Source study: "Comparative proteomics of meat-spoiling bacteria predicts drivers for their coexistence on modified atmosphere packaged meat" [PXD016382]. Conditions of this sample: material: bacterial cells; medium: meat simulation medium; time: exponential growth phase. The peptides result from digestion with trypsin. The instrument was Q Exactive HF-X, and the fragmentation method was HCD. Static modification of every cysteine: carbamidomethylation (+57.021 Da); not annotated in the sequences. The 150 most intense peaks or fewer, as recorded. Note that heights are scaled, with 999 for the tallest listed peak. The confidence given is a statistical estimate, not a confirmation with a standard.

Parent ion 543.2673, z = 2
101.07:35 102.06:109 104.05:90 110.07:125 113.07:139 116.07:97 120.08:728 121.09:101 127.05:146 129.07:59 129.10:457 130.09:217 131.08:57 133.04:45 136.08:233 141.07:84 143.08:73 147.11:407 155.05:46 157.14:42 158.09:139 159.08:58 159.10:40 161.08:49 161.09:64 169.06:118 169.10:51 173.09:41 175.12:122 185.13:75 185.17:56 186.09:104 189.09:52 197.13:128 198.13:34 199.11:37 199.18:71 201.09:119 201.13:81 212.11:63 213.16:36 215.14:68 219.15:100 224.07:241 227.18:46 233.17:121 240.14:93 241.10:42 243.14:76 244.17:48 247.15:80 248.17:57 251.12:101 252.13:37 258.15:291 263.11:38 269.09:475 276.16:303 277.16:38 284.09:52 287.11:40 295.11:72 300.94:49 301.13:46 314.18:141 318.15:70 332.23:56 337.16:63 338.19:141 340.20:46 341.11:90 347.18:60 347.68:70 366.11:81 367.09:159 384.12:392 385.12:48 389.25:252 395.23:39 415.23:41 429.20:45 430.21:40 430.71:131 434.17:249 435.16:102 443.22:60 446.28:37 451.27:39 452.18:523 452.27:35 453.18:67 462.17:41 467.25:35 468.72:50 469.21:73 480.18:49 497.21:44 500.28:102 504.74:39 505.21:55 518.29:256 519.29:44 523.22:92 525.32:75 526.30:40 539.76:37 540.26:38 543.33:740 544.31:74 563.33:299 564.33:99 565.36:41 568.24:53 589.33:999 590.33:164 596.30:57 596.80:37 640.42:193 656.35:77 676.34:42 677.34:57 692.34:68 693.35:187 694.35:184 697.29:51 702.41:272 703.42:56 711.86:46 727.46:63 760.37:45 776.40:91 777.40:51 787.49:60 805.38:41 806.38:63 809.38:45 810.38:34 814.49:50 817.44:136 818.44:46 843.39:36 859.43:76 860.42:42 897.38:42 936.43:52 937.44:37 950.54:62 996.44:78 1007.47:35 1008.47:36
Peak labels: 589.33 (y5) | 269.09 (b3) | 129.10 (y1-H2O) | 147.11 (y1) | 384.12 (b4) | 276.16 (y2) | 258.15 (y2-H2O) | 702.41 (y6) | 518.29 (y4) | 389.25 (y3) | 130.09 (y1-NH3) | 590.33 (y5 M+1) | 367.09 (b4-NH3) | 127.05 (a2) | 314.18 (int LAE) | 817.44 (y7) | 102.06 (E immonium) | 500.28 (y4-H2O) | 366.11 (b4-H2O) | 469.21 (a5) | 443.22 (int AEIE) | 568.24 (b6) | 697.29 (b7) | 480.18 (b5-NH3) | 385.12 (b4 M+1) | 818.44 (y7 M+1) | 155.05 (b2) | 429.20 (int DLAE) | 519.29 (y4 M+1) | 497.21 (b5) | 241.10 (a3) | 277.16 (y2 M+1)
Rank 1: D[-18.0106]GNDLAEIEK [85%]; else anything else [15%]
Modified residues: dehydration on D1 | Calculated monoisotopic mass: 1084.5037 Da | Bonds covered: 8 of 9 | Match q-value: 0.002 | Protein match: Transketolase (tkt, A0AAW8R8E8) | Position in protein: 219-228 | Organism: Carnobacterium divergens | Precursor neutral mass: 1084.520 Da | Residues whose order the peaks leave open: D1-G2